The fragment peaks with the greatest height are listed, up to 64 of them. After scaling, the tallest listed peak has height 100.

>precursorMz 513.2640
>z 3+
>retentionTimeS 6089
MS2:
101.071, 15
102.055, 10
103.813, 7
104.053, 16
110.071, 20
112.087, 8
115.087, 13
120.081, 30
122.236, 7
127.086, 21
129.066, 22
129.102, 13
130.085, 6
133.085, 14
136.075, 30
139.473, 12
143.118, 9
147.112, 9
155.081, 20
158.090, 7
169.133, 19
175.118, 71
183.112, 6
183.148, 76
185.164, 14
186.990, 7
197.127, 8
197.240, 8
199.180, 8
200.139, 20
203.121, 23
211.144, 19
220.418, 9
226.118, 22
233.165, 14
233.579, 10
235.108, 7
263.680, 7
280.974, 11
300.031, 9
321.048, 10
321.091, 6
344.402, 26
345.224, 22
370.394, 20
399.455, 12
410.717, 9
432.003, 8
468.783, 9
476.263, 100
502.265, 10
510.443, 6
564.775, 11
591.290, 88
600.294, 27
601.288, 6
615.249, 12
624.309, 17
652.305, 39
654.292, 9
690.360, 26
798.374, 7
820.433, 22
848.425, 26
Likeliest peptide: unknown
Precursor neutral mass: 1536.770 Da

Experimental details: A multicistronic plasmid carrying several genes relevant to a synthetic cell, forming a partial minimal genome, was expressed in the recombinant PURE cell-free system. Conditions of this sample: material: cell-free expression reaction (PURE system); time: 16 h at 37 °C; extract: tryptic digest. Cleaved with trypsin. Analysis was carried out on Q Exactive.